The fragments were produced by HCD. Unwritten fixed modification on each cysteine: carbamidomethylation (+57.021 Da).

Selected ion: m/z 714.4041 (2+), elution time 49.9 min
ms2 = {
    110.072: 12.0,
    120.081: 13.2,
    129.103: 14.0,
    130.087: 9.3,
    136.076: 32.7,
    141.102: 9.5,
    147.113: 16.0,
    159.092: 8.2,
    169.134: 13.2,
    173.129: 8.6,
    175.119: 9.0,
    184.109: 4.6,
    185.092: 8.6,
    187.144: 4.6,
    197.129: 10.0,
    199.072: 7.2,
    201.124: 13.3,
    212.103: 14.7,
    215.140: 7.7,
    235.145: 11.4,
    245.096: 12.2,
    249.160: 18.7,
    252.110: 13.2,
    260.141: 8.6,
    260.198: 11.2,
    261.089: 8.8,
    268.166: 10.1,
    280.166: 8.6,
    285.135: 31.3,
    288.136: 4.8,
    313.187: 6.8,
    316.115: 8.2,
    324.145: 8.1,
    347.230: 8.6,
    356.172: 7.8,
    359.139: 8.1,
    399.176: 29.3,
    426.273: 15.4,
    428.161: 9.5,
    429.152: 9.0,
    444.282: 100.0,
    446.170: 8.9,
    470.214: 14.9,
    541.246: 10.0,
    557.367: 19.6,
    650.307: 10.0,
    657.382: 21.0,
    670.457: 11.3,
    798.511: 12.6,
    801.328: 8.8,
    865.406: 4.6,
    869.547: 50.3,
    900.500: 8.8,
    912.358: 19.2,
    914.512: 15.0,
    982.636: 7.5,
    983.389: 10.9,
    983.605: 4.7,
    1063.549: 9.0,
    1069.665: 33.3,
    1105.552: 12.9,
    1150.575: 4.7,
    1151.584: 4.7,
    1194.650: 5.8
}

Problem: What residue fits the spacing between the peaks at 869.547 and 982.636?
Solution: Here the gap is 113.089, a match for leucine or isoleucine (L/I) with its residue mass of 113.084.

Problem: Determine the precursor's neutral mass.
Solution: (m/z − 1.00728) × 2 = 1426.794 Da.

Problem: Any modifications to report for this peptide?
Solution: Yes, report oxidation on M3.

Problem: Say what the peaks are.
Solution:
147.11: y1
260.20: y2
347.23: y3
444.28: y4
557.37: y5
670.46: y6
798.51: y7
869.55: y8
982.64: y9
1069.67: y10
657.38: y12 2+
212.10: b2
359.14: b3
446.17: b4
129.10: y1-H2O
130.09: y1-NH3
426.27: y4-H2O
428.16: b4-H2O
541.25: b5-H2O
1151.58: b11-NH3
184.11: a2
173.13: internal SI-CO
185.09: internal PS
201.12: internal SI
245.10: internal PM(+15.99)
313.19: internal IAQ

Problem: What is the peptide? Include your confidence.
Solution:
- NPM(+15.99)SIAQILPSLK, 0.99

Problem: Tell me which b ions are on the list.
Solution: b2, b3 and b4.